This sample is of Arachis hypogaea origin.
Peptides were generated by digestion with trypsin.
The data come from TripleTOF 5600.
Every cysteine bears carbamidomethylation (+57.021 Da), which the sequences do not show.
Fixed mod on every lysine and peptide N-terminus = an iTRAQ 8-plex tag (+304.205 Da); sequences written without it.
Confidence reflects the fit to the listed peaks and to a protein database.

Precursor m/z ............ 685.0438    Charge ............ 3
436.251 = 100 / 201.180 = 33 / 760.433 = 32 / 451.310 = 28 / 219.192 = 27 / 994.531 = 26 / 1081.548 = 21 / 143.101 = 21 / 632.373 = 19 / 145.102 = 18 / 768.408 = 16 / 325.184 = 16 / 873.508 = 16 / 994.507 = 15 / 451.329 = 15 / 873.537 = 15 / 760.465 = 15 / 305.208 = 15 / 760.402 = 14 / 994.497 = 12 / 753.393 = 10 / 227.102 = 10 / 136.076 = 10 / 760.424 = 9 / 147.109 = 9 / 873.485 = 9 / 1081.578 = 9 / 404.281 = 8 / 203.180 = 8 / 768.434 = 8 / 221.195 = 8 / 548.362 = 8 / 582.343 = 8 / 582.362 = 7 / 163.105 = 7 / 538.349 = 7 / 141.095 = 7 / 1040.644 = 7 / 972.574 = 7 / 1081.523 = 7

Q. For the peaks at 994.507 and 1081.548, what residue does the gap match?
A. A gap of 87.041 fits serine (S), residue mass 87.032.

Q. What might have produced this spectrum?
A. MPVQLVSPEGEMK
Estimated probability: 99%
Alternatives: nothing close

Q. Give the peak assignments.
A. {"b1": 436.251, "b4": 760.433, "y1": 451.310, "y7": 1081.548, "b3": 632.373, "PVQ internal": 325.184, "b5": 873.508, "y6": 994.507, "y4": 768.434, "y2": 582.362, "b6": 972.574}

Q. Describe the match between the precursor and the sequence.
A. The mass error is -5.5 ppm, as the calculated m/z is 685.0476.

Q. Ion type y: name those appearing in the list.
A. y1, y2, y4, y6 and y7.

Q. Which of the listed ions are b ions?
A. b1, b3, b4, b5 and b6.

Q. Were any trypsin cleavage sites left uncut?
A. No, none.